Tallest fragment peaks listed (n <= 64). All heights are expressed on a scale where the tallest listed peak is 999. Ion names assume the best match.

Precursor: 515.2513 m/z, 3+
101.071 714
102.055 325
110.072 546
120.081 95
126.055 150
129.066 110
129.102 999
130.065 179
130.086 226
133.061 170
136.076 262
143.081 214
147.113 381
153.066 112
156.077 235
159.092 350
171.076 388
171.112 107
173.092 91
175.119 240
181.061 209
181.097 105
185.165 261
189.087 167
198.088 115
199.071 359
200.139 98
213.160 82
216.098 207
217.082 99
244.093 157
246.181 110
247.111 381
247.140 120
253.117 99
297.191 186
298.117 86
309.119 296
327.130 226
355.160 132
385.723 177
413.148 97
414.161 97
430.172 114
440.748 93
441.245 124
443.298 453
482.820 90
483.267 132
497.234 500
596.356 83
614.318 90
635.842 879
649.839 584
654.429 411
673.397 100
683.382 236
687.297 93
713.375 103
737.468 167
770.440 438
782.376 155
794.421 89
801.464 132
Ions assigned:
147.113,y1 +K
443.298,y4 +PAK
770.440,y7 +PTE
385.723,y7²⁺
217.082,b2 +ES
129.102,y1-H2O
130.086,y1-NH3
440.748,y8-H2O²⁺
199.071,b2-H2O
327.130,b3-H2O
102.055,a1
189.087,a2
297.191,internal-PAK
430.172,internal-QWD
101.071,imm(Q)
159.092,imm(W)
Sequence: ESQWDQPTEPAKK
ID confidence: very likely, 90%
Modifications: none
Precursor error: +0.4 ppm
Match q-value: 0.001
Measured neutral mass: 1542.732 Da
Order taken from the database: E1-S2, Q3-Q6, P7-E9, P10-K12

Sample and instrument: Species sampled: Drosophila melanogaster. The protein sample was treated with trypsin for digestion. The peptide ions were fragmented by HCD; the mass spectrometer was Q Exactive.